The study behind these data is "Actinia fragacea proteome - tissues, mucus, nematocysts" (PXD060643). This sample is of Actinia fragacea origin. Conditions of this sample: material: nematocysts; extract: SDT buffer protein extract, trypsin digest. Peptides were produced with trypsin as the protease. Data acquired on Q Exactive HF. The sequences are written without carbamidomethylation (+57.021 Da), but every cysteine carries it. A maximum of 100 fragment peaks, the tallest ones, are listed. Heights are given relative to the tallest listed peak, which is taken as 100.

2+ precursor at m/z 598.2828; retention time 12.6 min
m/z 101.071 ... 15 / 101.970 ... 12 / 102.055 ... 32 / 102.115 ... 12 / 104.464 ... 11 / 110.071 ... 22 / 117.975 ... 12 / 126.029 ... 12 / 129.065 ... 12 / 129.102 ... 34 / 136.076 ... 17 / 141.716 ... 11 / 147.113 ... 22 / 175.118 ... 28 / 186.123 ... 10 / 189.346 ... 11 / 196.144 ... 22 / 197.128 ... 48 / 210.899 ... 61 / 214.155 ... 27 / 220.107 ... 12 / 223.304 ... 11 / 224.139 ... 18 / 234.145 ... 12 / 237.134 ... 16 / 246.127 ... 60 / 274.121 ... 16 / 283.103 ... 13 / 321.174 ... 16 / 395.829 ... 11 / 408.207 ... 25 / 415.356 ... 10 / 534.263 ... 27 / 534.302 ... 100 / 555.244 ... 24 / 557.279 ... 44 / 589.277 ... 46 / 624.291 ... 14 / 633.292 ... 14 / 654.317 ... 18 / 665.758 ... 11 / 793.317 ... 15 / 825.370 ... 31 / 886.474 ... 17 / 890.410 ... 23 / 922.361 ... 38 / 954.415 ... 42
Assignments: 147.11: y1 +K, 234.15: y2 +S, 321.17: y3 +S, 408.21: y4 +S, 555.24: y5 +M[Oxidation], 654.32: y6 +V, 825.37: y8 +GN, 954.42: y9 +E, 534.26: y10^2 +L, 129.10: y1-18, 224.14: b2-18, 624.29: b6-17, 101.07: a1, 214.16: a2, 589.28: p-18^2, 102.06: immonium E
Suggested sequence: QLEGNVM[Oxidation]SSSK (99%)
Mods: oxidation on M7
Monoisotopic mass: 1194.5551 Da
Bond coverage: 9 of 10
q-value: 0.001
From protein: Protein CASC4-like isoform X1 (LOC116302212, A0A6P8IKI6)
Stretches of unproven order: G4-N5